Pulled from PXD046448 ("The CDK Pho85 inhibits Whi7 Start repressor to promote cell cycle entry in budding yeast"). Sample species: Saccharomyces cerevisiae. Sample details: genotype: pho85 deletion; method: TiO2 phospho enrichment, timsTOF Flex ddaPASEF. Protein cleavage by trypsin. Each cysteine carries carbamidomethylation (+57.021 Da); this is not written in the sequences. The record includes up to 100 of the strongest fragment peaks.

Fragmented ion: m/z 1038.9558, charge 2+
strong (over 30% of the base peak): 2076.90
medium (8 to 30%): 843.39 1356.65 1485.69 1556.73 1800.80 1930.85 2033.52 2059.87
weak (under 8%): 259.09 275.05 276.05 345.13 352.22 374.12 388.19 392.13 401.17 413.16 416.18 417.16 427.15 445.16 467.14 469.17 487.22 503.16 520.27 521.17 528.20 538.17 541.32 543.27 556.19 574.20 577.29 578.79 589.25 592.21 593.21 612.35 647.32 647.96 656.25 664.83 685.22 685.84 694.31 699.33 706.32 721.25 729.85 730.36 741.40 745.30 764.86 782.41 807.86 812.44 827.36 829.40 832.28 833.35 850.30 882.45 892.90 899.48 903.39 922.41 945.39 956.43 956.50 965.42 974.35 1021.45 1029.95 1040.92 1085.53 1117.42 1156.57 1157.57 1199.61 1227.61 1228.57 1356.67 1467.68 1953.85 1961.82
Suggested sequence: NAARKAEASGEAAEEAEDEE
Estimated confidence: 0.99
Molecular formula: C81H129N25O39; Cleavages seen: 15 of 19; Observed mass: 2075.897 Da
Fragment matches: y2-H2O (259.09); y3-H2O (374.12); y3 (392.13); EAAE internal (401.17); EAED internal (445.16); y4-H2O (503.16); y4 (521.17); b5 (541.32); b11++ (543.27); y5-H2O (574.20); b12++ (578.79); y5 (592.21); b6 (612.35); y6 (721.25); b7 (741.40); b8 (812.44); y7-H2O (832.28); b17++ (843.39); y7 (850.30); b9-NH3 (882.45); b9 (899.48); b19-H2O++ (956.43); b10 (956.50); b19++ (965.42); y9-H2O (974.35); parent-H2O++ (1029.95); b11 (1085.53); b12 (1156.57); b12 isotope (1157.57); a13 (1199.61); b13 (1227.61); b14 (1356.65); b15-H2O (1467.68); b15 (1485.69); b16 (1556.73); b18 (1800.80); parent (2076.90)